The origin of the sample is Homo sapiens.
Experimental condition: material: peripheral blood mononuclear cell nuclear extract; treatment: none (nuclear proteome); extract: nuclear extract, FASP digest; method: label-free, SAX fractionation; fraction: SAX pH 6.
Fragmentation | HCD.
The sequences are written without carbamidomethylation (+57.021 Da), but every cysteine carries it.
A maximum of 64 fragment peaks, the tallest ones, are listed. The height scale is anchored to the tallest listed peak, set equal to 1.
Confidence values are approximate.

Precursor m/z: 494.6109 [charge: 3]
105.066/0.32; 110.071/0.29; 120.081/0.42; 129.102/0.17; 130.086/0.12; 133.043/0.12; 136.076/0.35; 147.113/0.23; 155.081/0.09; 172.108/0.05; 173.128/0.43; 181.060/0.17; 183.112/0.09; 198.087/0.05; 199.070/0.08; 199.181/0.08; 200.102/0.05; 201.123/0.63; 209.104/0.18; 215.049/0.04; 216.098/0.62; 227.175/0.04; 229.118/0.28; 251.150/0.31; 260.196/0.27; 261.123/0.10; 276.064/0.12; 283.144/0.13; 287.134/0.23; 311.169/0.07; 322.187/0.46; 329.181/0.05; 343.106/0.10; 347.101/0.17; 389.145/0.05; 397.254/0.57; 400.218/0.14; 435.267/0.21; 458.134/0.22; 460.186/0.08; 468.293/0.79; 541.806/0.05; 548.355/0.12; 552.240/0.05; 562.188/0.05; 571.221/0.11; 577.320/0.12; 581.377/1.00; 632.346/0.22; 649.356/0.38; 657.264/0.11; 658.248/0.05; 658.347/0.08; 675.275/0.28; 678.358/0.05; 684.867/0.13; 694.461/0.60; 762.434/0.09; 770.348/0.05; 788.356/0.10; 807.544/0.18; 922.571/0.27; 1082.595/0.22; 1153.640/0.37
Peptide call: ISQACDLLLAHLK (very strong, 99%)
PTMs: only the fixed ones
Chemical formula: C65H112N18O19S
Monoisotopic mass: 1480.8072 Da
Error: +2.5 ppm
Cleavages seen: 12 of 12
Organism: Homo sapiens
Precursor neutral mass: 1480.811 Da
Residues whose order the peaks leave open: none
Fragment assignments:
105.066/0.32 n/a; 110.071/0.29 immonium H; 120.081/0.42 n/a; 129.102/0.17 y1-H2O; 130.086/0.12 y1-NH3; 133.043/0.12 immonium C(cam); 136.076/0.35 n/a; 147.113/0.23 y1; 155.081/0.09 n/a; 172.108/0.05 internal-QA-CO; 173.128/0.43 a2; 181.060/0.17 n/a; 183.112/0.09 b2-H2O; 198.087/0.05 internal-SQ-H2O; 199.070/0.08 n/a; 199.181/0.08 internal-LL-CO; 200.102/0.05 internal-QA; 201.123/0.63 b2; 209.104/0.18 internal-AH; 215.049/0.04 n/a; 216.098/0.62 internal-SQ; 227.175/0.04 internal-LL; 229.118/0.28 internal-DL; 251.150/0.31 internal-HL; 260.196/0.27 y2; 261.123/0.10 n/a; 276.064/0.12 internal-CD; 283.144/0.13 n/a; 287.134/0.23 internal-SQA; 311.169/0.07 b3-H2O; 322.187/0.46 internal-LAH; 329.181/0.05 b3; 343.106/0.10 n/a; 347.101/0.17 internal-ACD; 389.145/0.05 n/a; 397.254/0.57 y3; 400.218/0.14 b4; 435.267/0.21 internal-LLAH; 458.134/0.22 n/a; 460.186/0.08 internal-ACDL; 468.293/0.79 y4; 541.806/0.05 y9++; 548.355/0.12 n/a; 552.240/0.05 n/a; 562.188/0.05 n/a; 571.221/0.11 n/a; 577.320/0.12 y10++; 581.377/1.00 y5; 632.346/0.22 y11-H2O++; 649.356/0.38 n/a; 657.264/0.11 b6-H2O; 658.248/0.05 b6-NH3; 658.347/0.08 n/a; 675.275/0.28 b6; 678.358/0.05 n/a; 684.867/0.13 y12++; 694.461/0.60 y6; 762.434/0.09 n/a; 770.348/0.05 b7-H2O; 788.356/0.10 b7; 807.544/0.18 y7; 922.571/0.27 y8; 1082.595/0.22 y9; 1153.640/0.37 y10